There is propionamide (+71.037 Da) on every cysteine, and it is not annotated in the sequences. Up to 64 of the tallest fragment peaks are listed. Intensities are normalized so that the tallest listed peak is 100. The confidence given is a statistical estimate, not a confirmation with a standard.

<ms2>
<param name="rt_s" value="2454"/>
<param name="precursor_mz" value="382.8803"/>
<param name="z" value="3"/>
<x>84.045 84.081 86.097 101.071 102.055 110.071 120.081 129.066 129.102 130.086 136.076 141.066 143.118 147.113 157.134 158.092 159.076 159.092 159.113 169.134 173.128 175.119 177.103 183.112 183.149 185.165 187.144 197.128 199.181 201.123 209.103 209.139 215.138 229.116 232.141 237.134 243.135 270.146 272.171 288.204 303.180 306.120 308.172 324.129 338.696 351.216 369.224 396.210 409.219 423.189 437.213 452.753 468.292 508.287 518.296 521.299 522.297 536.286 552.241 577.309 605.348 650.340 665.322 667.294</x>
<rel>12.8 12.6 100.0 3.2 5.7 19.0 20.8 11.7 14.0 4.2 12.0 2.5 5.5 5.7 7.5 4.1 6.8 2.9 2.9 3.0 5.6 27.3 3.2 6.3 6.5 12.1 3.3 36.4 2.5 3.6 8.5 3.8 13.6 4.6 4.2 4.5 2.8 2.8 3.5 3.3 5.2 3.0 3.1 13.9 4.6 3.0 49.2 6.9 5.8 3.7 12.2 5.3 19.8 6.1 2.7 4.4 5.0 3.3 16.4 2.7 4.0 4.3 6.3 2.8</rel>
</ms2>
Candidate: EILDAHVPPR
Confidence: firm, 99%
Elemental formula: C51H83N15O15
Calculated monoisotopic mass: 1145.6193 Da
Error: -0.2 ppm
Explained intensity: 62%
Neutral mass: 1145.619 Da
Ion assignments:
mz,ion
84.05,imm. E-H2O
86.10,imm. L/I
102.06,a1
110.07,imm. H
158.09,y1-NH3
169.13,int(VP-CO)
175.12,y1
197.13,int(VP)
201.12,int(LD-CO)
209.10,int(AH)
209.14,int(HV-CO)
215.14,a2
229.12,int(LD)
237.13,int(HV)
243.14,b2
272.17,y2
303.18,y5++
308.17,int(AHV)
324.13,int(DAH)
338.70,y6++
351.22,y3-H2O
369.22,y3
396.21,y7++
437.21,int(LDAH)
452.75,y8++
468.29,y4
605.35,y5

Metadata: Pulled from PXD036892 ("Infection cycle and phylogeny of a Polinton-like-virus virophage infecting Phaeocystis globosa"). Sample conditions: method: Q Exactive HF. Proteolysis was carried out with trypsin. The peptide ions were fragmented by HCD.